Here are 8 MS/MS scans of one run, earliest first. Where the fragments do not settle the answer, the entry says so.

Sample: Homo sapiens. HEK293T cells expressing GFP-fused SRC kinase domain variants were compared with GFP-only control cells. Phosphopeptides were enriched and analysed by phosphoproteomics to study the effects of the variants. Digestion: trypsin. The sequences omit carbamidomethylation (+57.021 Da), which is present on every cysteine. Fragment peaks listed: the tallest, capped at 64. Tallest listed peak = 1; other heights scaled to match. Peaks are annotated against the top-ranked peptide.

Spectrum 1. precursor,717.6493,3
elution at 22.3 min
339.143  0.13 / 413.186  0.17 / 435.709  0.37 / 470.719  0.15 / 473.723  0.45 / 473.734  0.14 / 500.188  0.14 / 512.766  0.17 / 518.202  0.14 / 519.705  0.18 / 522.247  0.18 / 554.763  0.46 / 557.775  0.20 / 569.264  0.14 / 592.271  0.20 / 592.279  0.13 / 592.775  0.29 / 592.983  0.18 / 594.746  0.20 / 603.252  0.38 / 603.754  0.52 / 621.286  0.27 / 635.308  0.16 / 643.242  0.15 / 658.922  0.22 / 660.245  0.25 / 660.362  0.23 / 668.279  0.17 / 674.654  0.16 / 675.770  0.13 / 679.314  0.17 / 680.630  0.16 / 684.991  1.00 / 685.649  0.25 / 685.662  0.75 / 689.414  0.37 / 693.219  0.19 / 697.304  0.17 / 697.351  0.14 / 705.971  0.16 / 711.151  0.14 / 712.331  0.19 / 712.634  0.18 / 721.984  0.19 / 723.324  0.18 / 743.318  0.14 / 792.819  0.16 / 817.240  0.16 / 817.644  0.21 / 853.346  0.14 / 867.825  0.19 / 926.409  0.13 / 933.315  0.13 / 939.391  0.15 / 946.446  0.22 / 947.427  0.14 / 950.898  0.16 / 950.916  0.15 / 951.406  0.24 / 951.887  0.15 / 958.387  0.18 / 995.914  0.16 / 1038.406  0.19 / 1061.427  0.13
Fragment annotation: y3 +Y(ph)QK (518.202) | y7^2+ (435.709) | y10^2+ +PAS(ph) (603.252) | y17^2+ (950.898) | b9 (946.446) | b9^2+ (473.723) | b10^2+ +P (522.247) | b11^2+ +A (557.775) | y3-18 (500.188) | y5-17 (643.242) | y10-17^2+ (594.746) | b12-98^2+ (592.279) | b14-98^2+ (697.351) | precursor-98^3+ (684.991) | int(HGSG) (339.143) | y10^2+ isotope (603.754) | y17^2+ isotope (951.406)
Likeliest peptide: IHGSGHVEEPAS(ph)PLAAY(ph)QK
Confidence: good
Theoretical neutral mass: 2149.9235 Da | Source protein: Ankyrin-3 (ANK3, Q12955) | Species: Homo sapiens | Order not shown by the fragments: I1-H2, G3-E9, P13-A16, Y17-K19

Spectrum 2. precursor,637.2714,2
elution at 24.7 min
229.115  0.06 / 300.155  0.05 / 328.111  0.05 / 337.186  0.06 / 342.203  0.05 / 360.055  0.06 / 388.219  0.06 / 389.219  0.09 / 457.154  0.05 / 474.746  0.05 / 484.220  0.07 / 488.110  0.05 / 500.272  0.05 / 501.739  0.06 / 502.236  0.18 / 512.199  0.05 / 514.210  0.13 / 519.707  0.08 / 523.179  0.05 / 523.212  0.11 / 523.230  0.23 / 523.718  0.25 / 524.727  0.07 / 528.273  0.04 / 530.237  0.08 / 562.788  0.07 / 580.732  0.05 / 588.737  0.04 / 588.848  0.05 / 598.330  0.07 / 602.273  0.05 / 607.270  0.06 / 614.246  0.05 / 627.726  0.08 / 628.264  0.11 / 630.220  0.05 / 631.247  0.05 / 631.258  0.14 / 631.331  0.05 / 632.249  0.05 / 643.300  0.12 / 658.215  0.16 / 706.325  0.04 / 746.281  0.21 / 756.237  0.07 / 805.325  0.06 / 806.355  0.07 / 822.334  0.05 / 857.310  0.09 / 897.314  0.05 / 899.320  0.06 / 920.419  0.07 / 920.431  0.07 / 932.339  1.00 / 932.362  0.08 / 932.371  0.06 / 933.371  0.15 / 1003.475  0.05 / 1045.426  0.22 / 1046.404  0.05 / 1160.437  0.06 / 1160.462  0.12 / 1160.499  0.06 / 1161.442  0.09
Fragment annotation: y4 (388.219) | y5 +Y(ph) (631.247) | y6 +D (746.281) | y8 +GE (932.339) | y9 +L (1045.426) | y9^2+ (523.212) | y10 +D (1160.462) | y10^2+ (580.732) | b2 +LD (229.115) | b3 +L (342.203) | b5 +GE (528.273) | b6 +D (643.300) | y7-18 (857.310) | y9-18^2+ (514.210) | a5 (500.272) | precursor-18^2+ (628.264) | int(LGE) (300.155) | int(EDY(ph)) (488.110)
Likeliest peptide: LDLGEDY(ph)PSGK
Confidence: firm
Theoretical neutral mass: 1272.5275 Da | Source protein: ATP-dependent RNA helicase DHX15 (DHX15, O43143) | Species: Homo sapiens | Order not shown by the fragments: G4-E5, P8-K11

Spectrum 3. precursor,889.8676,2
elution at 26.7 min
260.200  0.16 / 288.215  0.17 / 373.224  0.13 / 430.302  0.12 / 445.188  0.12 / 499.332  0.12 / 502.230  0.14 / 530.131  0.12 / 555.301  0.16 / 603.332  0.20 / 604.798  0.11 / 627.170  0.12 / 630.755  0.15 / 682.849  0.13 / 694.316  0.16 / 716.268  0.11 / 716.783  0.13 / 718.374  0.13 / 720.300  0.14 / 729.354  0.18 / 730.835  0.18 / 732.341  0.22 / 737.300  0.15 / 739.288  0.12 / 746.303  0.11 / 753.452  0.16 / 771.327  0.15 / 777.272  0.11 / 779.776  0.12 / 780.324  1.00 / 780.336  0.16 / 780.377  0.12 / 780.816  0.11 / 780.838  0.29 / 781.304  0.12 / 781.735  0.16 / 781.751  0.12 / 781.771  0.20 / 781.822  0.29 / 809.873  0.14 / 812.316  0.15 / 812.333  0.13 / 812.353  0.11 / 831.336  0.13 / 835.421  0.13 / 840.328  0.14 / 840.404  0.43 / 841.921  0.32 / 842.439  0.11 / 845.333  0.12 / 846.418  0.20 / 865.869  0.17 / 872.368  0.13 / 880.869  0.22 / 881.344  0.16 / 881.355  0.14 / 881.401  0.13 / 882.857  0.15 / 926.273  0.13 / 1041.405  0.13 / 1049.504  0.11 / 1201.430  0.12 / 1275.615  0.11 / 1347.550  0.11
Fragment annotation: y2 +IK (260.200) | y5 +EVD (603.332) | y6 +D (718.374) | y7 +Q (846.418) | y10^2+ +Y(ph)NG (630.755) | y11 +S (1347.550) | y13^2+ +GS (746.303) | y15^2+ +GM (840.328) | y13-18^2+ (737.300) | y15-18^2+ (831.336) | precursor-18^2+ (880.869) | precursor-17^2+ (881.355)
Likeliest peptide: VGMGSSY(ph)NGQDEVDIK
Confidence: tentative
Other possibilities: VGMGSS(ph)YNGQDEVDIK [speculative]
Source protein: Alpha-ketoglutarate-dependent dioxygenase FTO (FTO, Q9C0B1) | Species: Homo sapiens

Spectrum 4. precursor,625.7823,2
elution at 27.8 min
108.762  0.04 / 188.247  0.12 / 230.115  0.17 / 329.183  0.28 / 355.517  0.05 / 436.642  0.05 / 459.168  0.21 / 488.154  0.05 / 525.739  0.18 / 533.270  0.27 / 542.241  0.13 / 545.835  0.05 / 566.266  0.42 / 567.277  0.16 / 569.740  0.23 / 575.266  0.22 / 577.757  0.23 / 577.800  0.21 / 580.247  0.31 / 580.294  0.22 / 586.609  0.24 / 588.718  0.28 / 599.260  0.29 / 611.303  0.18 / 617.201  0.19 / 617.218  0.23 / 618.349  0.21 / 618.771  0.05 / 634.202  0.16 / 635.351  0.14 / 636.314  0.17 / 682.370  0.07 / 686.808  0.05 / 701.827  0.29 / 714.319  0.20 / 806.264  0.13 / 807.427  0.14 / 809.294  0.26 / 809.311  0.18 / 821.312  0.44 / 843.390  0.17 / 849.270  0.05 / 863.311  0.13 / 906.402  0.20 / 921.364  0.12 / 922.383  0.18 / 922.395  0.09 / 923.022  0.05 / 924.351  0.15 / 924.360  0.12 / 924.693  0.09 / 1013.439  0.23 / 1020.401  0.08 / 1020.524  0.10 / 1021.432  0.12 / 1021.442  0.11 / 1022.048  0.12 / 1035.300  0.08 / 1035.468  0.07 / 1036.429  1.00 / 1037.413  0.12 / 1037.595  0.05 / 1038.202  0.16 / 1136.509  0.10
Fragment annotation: y4 (566.266) | y5 +Y(ph) (809.294) | y6 +L (922.383) | y7 +N (1036.429) | y8^2+ +I (575.266) | b3 +TIN (329.183)
Likeliest peptide: TINLY(ph)YNNR
Confidence: good
Theoretical neutral mass: 1249.5493 Da | Source protein: E3 ubiquitin-protein ligase UBR4 (UBR4, Q5T4S7) | Species: Homo sapiens | Order not shown by the fragments: Y6-R9

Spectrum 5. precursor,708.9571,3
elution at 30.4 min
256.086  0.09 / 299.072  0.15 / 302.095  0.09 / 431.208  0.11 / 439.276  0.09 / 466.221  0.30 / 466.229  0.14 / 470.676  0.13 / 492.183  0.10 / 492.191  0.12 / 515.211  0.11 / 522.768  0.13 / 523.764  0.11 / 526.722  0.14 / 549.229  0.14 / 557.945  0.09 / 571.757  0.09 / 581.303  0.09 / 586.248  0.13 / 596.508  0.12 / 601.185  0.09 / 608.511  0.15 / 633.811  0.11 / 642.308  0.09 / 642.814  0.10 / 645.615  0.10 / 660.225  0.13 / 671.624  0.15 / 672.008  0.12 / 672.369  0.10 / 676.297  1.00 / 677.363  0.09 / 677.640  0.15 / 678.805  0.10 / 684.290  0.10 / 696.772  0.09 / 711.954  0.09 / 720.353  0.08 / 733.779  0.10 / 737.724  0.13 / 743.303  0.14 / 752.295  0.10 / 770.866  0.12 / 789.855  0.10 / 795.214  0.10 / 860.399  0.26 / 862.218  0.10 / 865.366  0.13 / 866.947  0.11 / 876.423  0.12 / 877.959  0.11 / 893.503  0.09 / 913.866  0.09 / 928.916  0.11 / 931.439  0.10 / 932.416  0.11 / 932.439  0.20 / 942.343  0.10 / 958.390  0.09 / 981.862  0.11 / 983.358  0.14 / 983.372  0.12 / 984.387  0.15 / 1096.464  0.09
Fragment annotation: y8 (958.390) | y9^2+ +A (515.211) | y10^2+ +L (571.757) | b7 (983.372) | b7^2+ (492.191) | b8 +L (1096.464) | y8-98 (860.399) | y9-98 (931.439) | y9-98^2+ (466.221) | y10-98^2+ (522.768) | y16-98^2+ (932.416) | precursor-98^3+ (676.297)
Likeliest peptide: YMLT(ph)HQELAS(ph)DGEIETK
Confidence: speculative
Other possibilities: Y(ph)MLTHQELAS(ph)DGEIETK [speculative]; Y(ph)MLTHQELASDGEIET(ph)K [speculative]; YMLT(ph)HQELASDGEIET(ph)K [speculative]
Source protein: Kinesin-like protein KIF23 (KIF23, Q02241) | Species: Homo sapiens

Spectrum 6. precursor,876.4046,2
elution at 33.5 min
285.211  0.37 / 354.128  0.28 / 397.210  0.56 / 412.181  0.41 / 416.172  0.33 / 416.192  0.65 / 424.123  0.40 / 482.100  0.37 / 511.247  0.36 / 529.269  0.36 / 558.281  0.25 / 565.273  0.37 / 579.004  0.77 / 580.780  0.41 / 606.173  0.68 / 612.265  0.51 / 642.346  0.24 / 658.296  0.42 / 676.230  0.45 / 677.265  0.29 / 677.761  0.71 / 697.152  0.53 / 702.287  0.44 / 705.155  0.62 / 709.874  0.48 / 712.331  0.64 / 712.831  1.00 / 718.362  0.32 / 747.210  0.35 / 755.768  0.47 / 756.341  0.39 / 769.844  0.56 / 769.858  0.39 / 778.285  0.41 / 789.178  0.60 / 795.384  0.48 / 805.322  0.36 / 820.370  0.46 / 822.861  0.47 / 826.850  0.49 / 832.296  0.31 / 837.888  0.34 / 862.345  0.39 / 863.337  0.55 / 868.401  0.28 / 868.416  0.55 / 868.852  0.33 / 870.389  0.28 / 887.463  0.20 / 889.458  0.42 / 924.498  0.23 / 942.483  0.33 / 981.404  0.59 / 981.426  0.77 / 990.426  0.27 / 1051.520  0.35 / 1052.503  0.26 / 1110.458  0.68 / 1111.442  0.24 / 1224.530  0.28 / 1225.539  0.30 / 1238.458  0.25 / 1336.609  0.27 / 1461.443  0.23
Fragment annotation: y7 (981.404) | y8 +E (1110.458) | y9^2+ +L (612.265) | y10 +I (1336.609) | y11^2+ +S (712.331) | y12^2+ +D (769.844) | b4 (416.172) | b5 +I (529.269) | b6 +L (642.346) | b5-18 (511.247) | b8-18 (868.401) | b9-18 (1111.442) | y11^2+ isotope (712.831)
Likeliest peptide: NVDSILEDY(ph)ANYKK
Confidence: tentative
Other possibilities: NVDSILEDYANY(ph)KK [speculative]
Source protein: Mortality factor 4-like protein 1 (MORF4L1, Q9UBU8) | Species: Homo sapiens

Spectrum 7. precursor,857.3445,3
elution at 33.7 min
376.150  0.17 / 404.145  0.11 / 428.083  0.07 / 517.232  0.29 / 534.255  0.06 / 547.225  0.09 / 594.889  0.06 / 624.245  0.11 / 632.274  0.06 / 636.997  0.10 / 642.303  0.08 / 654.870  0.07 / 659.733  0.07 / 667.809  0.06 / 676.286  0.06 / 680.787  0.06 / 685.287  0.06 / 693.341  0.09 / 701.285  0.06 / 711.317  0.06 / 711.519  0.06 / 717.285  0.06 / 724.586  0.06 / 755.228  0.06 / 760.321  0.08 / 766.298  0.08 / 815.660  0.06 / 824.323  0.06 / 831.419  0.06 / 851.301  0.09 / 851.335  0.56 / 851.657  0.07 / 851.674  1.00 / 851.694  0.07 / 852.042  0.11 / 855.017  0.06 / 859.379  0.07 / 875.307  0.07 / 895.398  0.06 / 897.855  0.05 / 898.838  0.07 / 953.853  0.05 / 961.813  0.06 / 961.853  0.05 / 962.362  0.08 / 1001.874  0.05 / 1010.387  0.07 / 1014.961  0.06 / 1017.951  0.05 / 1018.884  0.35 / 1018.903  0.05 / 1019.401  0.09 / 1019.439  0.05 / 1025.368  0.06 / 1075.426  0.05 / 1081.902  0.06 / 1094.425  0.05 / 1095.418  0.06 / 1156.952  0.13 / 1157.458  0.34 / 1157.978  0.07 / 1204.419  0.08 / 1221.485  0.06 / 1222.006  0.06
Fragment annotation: y6 (851.301) | y8^2+ +IE (547.225) | y11^2+ +AEK (711.317) | y14^2+ +EY(ph)E (961.853) | y15^2+ +N (1018.884) | y16^2+ +L (1075.426) | y16^3+ (717.285) | y17^2+ +Y (1156.952) | y18^2+ +E (1221.485) | b4 (534.255) | y15-17^2+ (1010.387) | b3-17 (404.145) | b4-17 (517.232) | b6-17 (760.321) | b16-18^2+ (1094.425) | precursor-18^3+ (851.335) | precursor-17^3+ (851.657) | precursor-18^3+ isotope (851.674) | y14^2+ isotope (962.362) | y17^2+ isotope (1157.458)
Likeliest peptide: QEYLNEY(ph)EAEKIEY(ph)NESMK
Confidence: good
Theoretical neutral mass: 2569.0009 Da | Source protein: SWI/SNF-related matrix-associated actin-dependent regulator of chromatin subfamily E member 1 (SMARCE1, Q969G3) | Species: Homo sapiens | Order not shown by the fragments: E6-E8, A9-K11, I12-E13, Y14-K19

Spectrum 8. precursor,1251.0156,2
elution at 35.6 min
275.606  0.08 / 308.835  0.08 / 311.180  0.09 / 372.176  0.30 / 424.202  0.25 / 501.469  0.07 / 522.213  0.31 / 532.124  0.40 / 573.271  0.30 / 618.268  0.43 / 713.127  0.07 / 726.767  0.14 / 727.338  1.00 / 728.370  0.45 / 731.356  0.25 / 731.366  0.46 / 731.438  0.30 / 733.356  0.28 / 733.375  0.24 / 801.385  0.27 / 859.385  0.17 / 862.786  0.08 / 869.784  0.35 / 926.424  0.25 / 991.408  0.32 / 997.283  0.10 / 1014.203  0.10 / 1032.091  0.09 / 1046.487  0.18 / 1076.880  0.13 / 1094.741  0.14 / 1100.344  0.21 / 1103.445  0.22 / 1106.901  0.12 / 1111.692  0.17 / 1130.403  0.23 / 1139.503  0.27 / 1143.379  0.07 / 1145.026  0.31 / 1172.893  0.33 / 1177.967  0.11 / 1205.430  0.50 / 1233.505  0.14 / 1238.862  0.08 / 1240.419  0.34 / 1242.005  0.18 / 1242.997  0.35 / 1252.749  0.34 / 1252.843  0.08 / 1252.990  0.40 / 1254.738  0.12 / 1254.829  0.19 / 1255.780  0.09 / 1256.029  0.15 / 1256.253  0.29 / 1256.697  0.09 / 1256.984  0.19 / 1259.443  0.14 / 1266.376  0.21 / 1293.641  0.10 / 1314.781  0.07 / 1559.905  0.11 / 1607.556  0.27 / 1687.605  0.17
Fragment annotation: y5 (573.271) | y7 +PG (727.338) | y9 +QA (926.424) | b5 (618.268) | b6 +L (731.356) | precursor-18^2+ (1242.005)
Likeliest peptide: VNFCPLPSEQCY(ph)QAPGGPEDR
Confidence: fair
Other possibilities: VNFCPLPS(ph)EQCYQAPGGPEDR [speculative]
Source protein: Thyroid receptor-interacting protein 6 (TRIP6, Q15654) | Species: Homo sapiens